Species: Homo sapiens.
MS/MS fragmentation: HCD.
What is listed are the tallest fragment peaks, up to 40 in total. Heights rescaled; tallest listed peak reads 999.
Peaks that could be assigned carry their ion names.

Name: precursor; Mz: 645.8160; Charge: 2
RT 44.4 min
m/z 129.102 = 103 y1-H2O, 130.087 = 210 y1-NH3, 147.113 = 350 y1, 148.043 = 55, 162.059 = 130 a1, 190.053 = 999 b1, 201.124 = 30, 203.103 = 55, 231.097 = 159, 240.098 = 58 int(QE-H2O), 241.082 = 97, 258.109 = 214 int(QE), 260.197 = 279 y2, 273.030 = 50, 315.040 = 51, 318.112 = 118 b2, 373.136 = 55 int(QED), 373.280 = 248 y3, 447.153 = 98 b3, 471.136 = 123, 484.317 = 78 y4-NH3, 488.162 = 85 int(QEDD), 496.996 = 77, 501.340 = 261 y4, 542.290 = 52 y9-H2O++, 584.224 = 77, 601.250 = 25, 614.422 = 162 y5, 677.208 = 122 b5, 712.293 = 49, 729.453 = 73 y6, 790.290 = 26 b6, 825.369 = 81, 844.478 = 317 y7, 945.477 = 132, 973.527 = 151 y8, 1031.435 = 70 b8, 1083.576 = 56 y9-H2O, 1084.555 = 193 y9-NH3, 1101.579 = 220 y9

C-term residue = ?
K (lysine).

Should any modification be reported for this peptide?
Yes. Reportable: acetylation on the N-terminus and oxidation on M1.

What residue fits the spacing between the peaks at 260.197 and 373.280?
The residue matching the gap of 113.083 is leucine or isoleucine (L/I), residue mass 113.084.

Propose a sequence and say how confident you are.
[Acetyl]-M[Oxidation]QEDDIQLLK, probability 99%

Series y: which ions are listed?
y1, y2, y3, y4, y5, y6, y7, y8 and y9.

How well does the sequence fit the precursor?
The calculated m/z is 645.8159, so the error is +0.1 ppm.